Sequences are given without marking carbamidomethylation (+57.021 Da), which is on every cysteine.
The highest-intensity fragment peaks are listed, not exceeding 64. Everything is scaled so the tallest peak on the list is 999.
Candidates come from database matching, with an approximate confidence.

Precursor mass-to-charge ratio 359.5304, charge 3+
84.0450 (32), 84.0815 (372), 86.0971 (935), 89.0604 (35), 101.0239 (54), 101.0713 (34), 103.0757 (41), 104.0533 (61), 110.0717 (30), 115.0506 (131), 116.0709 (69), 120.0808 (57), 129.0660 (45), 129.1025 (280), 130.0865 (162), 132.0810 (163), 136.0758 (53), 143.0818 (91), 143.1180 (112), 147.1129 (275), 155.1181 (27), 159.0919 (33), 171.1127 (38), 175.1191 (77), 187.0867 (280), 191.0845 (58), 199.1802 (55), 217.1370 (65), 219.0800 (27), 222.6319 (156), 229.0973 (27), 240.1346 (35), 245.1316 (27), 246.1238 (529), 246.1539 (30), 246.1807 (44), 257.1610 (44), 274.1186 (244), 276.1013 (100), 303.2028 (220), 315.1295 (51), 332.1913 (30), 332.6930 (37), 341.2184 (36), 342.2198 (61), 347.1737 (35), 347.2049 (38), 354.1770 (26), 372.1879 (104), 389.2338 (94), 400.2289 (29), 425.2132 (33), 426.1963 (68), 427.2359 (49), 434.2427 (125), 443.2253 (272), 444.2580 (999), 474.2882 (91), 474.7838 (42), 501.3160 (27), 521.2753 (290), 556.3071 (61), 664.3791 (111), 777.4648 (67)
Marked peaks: 147.11 y1, 246.18 y2, 303.20 y3, 434.24 y4, 521.28 y5, 257.16 b2, 372.19 b3, 443.23 b4, 556.31 b5, 129.10 y1-H2O, 130.09 y1-NH3, 240.13 b2-NH3, 120.08 b2-H2O^2, 354.18 b3-H2O, 425.21 b4-H2O, 426.20 b4-NH3, 276.10 int SMG, 315.13 int QDA, 84.05 Q-NH3 immonium, 84.08 K-NH3 immonium, 86.10 L/I immonium, 101.07 Q immonium, 104.05 M immonium
Likeliest peptide: KQDALSMGVK
Probability: 99%
Theoretical neutral mass: 1075.5696 Da; Precursor neutral mass: 1075.569 Da; Order taken from the database: K1-Q2

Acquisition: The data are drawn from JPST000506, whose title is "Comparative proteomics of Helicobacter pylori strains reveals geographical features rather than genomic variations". Experimental condition: organism: Helicobacter pylori. Enzyme used for proteolysis: trypsin.